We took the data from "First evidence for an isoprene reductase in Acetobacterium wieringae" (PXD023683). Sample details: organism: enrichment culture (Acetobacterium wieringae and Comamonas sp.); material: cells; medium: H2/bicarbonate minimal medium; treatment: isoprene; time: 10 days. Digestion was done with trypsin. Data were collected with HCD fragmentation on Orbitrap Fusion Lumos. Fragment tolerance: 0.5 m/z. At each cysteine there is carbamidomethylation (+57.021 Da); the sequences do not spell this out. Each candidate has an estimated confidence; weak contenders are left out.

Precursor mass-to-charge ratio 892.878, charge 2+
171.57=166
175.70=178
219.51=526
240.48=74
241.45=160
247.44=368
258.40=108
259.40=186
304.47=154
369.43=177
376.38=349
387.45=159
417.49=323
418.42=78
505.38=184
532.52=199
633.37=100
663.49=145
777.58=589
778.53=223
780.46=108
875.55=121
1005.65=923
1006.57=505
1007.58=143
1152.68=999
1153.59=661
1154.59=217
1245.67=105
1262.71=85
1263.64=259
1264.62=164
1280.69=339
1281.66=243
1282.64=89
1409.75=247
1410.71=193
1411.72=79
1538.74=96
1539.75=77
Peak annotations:
1152.68: y9
1005.65: y8
1153.59: y9 iso1
777.58: y6
219.51: a2
1006.57: y8 iso1
247.44: b2
376.38: b3
1280.69: y10
417.49: y3
1263.64: y10-NH3
1409.75: y11
1281.66: y10 iso1
778.53: y6 iso1
532.52: y4
1410.71: y11 iso1
505.38: b4
1264.62: y10-NH3 iso1
304.47: y2
663.49: y5
875.55: b7-H2O or y7-NH3
780.46: b6
633.37: b5
1538.74: y12
1262.71: y10-H2O
418.42: y3 iso1
1539.75: y12 iso1
Sequence: DMEEQFLDNMDIER (secure)
Modified residues: none; Formula: C73H113N19O29S2; Intensity explained: 82%; Cleavages seen: 10 of 13; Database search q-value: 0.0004; Observed mass: 1783.741 Da; Order not shown by the fragments: D1-M2, L7-D8, E13-R14